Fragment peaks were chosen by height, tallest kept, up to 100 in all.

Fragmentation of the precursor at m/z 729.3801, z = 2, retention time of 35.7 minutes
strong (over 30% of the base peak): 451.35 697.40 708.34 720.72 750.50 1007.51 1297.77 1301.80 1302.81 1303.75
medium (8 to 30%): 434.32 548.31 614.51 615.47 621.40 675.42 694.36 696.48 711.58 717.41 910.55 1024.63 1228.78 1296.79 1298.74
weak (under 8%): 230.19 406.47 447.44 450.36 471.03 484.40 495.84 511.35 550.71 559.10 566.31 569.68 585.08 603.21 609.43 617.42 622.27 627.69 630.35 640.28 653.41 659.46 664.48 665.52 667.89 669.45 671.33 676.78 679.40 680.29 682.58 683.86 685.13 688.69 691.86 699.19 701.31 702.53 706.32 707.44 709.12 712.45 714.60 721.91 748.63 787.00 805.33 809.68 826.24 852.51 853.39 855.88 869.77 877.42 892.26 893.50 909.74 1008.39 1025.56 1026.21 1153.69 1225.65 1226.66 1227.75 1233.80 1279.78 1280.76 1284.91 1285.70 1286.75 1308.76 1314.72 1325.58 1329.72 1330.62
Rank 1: [+304.2071]-ENC[+57.0215]PSDK[+304.2071]
Confidence: 98%
Mods: a TMTpro tag on the N-terminus, carbamidomethylation on C3 and a TMTpro tag on K7
Chemical formula: C48[13C]14H102N12[15N]4O21S
Mass error: -1.4 ppm
Explained intensity: 35%
Backbone bonds with an ion: 6 of 6
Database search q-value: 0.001
Taxon: Streptomyces venezuelae
Order not shown by the fragments: none
Peaks accounted for:
  434.32 b1
  451.35 y1
  548.31 b2
  566.31 y2
  653.41 y3
  708.34 b3
  720.72 precursor-18^2+
  750.50 y4
  910.55 y5
  1007.51 b6
  1008.39 b6 iso1
  1024.63 y6
  1025.56 y6 iso1

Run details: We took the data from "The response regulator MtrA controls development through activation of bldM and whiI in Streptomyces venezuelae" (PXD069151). Source species: Streptomyces venezuelae. The study asks how the response regulator MtrA controls development in Streptomyces venezuelae, whose deletion mutant is bald on R2YE but sporulates on MYM agar. Wild-type and mtrA deletion strains were grown on MYM or R2YE (without glucose) agar and compared by TMT-multiplexed proteomics. Sample details: strain: NRRL B-65442; material: mycelium from agar colonies; time: 5 days; mixed channels: wild type and mtrA deletion, each on MYM agar and R2YE agar; genome: NZ_CP018074.1. Enzyme: trypsin. The spectra come from Orbitrap Eclipse, and fragmentation was by CID. Fragment masses are of low resolution, good to about 0.5 m/z.